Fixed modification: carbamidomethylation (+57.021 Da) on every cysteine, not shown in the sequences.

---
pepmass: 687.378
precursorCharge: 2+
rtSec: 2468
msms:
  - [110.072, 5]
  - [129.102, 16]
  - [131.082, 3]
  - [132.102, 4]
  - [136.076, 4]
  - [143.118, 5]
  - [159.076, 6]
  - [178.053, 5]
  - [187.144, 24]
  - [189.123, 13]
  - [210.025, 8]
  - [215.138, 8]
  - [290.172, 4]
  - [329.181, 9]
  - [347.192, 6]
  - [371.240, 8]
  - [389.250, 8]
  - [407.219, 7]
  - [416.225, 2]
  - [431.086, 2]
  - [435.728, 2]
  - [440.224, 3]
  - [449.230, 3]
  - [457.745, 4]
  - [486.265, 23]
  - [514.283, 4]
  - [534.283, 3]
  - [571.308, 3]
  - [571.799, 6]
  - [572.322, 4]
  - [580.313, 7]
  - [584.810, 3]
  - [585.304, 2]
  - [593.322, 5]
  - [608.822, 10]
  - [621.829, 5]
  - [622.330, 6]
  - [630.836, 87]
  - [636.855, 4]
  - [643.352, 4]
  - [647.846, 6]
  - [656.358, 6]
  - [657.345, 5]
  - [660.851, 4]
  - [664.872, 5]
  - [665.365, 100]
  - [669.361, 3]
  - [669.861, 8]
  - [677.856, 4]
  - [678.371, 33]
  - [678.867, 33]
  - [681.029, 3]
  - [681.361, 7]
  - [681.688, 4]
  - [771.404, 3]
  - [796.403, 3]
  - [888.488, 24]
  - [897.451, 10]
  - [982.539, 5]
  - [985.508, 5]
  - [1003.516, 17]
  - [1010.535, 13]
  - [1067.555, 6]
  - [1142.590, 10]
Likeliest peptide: TLRDGNRTIGTGL
Confidence: 99%
Modified residues: none
Elemental formula: C56H100N20O20
Calculated monoisotopic mass: 1372.7423 Da
Matched intensity: 49%
Bonds covered: 10 of 12
Source protein: Elongation factor Tu, mitochondrial (TUFM, P49411)
Location: 426-438
Organism: Homo sapiens
Neutral mass: 1372.741 Da
Stretches of unproven order: G5-R7
Fragment ions: [(132.102, "y1"), (189.123, "y2"), (290.172, "y3"), (347.192, "y4"), (888.488, "y9"), (1003.516, "y10"), (580.313, "y11++"), (636.855, "y12++"), (215.138, "b2"), (371.240, "b3"), (486.265, "b4"), (407.219, "b7++"), (457.745, "b8++"), (514.283, "b9++"), (593.322, "b11++"), (621.829, "b12++"), (329.181, "y4-H2O"), (985.508, "y10-H2O"), (1142.590, "y11-NH3"), (571.308, "y11-H2O++"), (571.799, "y11-NH3++"), (796.403, "b7-NH3"), (897.451, "b8-NH3"), (449.230, "b8-NH3++"), (1010.535, "b9-NH3"), (1067.555, "b10-NH3"), (534.283, "b10-NH3++"), (584.810, "b11-NH3++"), (187.144, "a2"), (678.371, "precursor-H2O++"), (678.867, "precursor-NH3++"), (131.082, "internal GT-CO"), (159.076, "internal GT"), (622.330, "b12++ 13C")]

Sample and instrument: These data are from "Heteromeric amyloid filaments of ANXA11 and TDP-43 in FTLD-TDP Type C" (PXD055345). Sample source (organism): Homo sapiens. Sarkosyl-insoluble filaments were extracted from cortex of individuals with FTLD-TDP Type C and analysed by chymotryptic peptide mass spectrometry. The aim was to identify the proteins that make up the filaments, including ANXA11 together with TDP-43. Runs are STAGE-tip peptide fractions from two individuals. Sample conditions: material: prefrontal cortex, sarkosyl-insoluble filament extract; clinical group: FTLD-TDP type C; extract: sarkosyl-insoluble, chymotrypsin digest; fraction: 3. Proteolysis was carried out with chymotrypsin. Instrument used: Q Exactive Plus. Fragmentation used: HCD.